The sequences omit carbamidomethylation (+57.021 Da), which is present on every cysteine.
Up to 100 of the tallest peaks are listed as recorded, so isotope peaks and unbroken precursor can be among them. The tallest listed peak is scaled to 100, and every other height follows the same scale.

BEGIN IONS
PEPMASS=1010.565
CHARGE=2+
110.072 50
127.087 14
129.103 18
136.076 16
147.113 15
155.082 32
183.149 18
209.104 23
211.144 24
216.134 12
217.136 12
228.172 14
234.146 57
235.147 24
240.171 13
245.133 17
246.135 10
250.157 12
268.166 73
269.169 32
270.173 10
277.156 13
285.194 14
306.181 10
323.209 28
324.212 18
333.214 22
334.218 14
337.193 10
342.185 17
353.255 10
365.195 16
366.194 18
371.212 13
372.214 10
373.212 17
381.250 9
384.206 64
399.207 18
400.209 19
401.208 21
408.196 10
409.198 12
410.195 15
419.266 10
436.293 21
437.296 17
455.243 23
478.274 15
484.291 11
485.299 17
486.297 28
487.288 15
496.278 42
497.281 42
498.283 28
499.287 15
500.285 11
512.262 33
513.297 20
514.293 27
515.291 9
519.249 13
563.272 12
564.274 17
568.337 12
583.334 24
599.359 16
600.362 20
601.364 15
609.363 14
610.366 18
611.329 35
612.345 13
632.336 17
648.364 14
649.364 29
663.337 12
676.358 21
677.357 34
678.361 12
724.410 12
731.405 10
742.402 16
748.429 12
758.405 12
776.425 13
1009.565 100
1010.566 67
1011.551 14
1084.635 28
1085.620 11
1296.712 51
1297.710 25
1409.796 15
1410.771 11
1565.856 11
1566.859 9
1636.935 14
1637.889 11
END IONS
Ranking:
  VFHAGVLPDGNMRPVVAIK, probability 0.90
Mods: none
Elemental formula: C92H150N26O23S
Calculated mass: 2019.1088 Da
Backbone bonds with an ion: 7 of 18
Source protein: CENP-V/GFA domain-containing protein (NCU06301, Q7SAC9)
Protein positions: 92-110
Precursor neutral mass: 2019.115 Da
Interpreted peaks: 147.113 y1, 1084.635 y10, 1296.712 y12, 1409.796 y13, 1565.856 y15, 1636.935 y16, 384.206 b3, 455.243 b4, 512.262 b5, 611.329 b6, 724.410 b7, 129.103 y1-H2O, 366.194 b3-H2O, 583.334 a6, 1010.566 precursor++, 365.195 int HAGV, 110.072 Imm-H, 1297.710 y12 isotope, 1566.859 y15 isotope

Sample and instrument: Sample: Neurospora crassa. The sample: strain: FGSC 2489; genotype: wild type; medium: Vogel's salts, pre-grown on 2% sucrose; treatment: cellobiose; dose: 0.5%; time: 2 minute. Proteins were proteolysed with trypsin. Mass spectrometer: Q Exactive.